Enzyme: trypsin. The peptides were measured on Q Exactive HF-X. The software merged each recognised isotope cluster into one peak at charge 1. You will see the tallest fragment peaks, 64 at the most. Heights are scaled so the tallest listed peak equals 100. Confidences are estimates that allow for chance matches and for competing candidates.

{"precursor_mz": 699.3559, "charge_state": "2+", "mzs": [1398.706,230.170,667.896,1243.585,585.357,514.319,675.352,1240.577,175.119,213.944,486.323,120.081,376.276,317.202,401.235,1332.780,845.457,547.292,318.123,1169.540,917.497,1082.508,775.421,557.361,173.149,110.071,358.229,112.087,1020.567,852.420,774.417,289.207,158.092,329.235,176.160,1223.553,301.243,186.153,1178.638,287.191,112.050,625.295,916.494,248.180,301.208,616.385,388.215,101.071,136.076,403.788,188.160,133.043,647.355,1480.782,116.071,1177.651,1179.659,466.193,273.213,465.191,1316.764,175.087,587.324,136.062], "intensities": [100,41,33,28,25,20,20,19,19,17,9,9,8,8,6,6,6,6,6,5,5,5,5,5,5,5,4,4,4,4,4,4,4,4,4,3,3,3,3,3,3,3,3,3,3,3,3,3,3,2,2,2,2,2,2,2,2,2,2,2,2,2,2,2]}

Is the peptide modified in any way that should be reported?
Yes. The peptide carries the following: a TMT 6/10/11-plex tag on the N-terminus and carbamidomethylation on C9.

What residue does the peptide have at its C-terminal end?
Arginine [R].

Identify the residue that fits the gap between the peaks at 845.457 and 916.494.
Gap 71.037: alanine (A), residue mass 71.037.

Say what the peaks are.
230.170 [tag ion], 675.352 [b4], 175.119 [y1], 120.081 [imm(F)], 317.202 [b1], 845.457 [b6], 547.292 [b3], 318.123 [y2-NH3], 112.087 [imm(R-NH3)], 774.417 [b5], 289.207 [a1], 158.092 [y1-NH3], 916.494 [b7], 101.071 [imm(Q)], 133.043 [imm(C(cam))], 647.355 [a4], 465.191 [y3-NH3]

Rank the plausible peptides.
(tmt)-STEQVAAFC(cam)R (prob. 0.99)

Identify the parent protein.
Rho guanine nucleotide exchange factor TIAM1 (TIAM1, Q13009), residues 998 to 1007.

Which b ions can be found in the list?
b1, b3, b4, b5, b6 and b7.